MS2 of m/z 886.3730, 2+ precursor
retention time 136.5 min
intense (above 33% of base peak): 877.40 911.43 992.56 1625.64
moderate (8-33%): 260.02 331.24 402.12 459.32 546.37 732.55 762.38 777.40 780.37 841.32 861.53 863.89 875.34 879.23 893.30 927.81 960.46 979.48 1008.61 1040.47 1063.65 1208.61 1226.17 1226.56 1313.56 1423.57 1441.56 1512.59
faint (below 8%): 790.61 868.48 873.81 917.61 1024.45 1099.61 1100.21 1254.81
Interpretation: SMTMEEAMEDASGAALK 99%
Mods: none | Elemental formula: C70H118N18O29S3 | Monoisotopic mass: 1770.7474 Da | Precursor mass error: -9.0 ppm | Measured neutral mass: 1770.731 Da
Interpreted peaks:
* 877.40 = parent-H2O++
* 992.56 = y10+
* 1625.64 = b16+
* 911.43 = b8+
* 459.32 = y5+
* 331.24 = y3+
* 861.53 = y9+
* 732.55 = y8+
* 1441.56 = b14+
* 1313.56 = b12+
* 1226.56 = b11+
* 777.40 = y15++
* 1040.47 = b9+
* 762.38 = b7-H2O+
* 1512.59 = b15+
* 546.37 = y6+
* 893.30 = b8-H2O+
* 1423.57 = b14-H2O+
* 1208.61 = b11-H2O+
* 1063.65 = y11+
* 780.37 = b7+

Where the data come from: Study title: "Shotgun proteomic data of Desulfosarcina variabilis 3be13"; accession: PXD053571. The biological material was derived from Desulfosarcina variabilis str. Montpellier. The sample: strain: 3be13; material: cell pellet. Digestion was done with trypsin. Instrument = Bruker Daltonics amaZon series. Fragment m/z values are accurate only to about 0.5.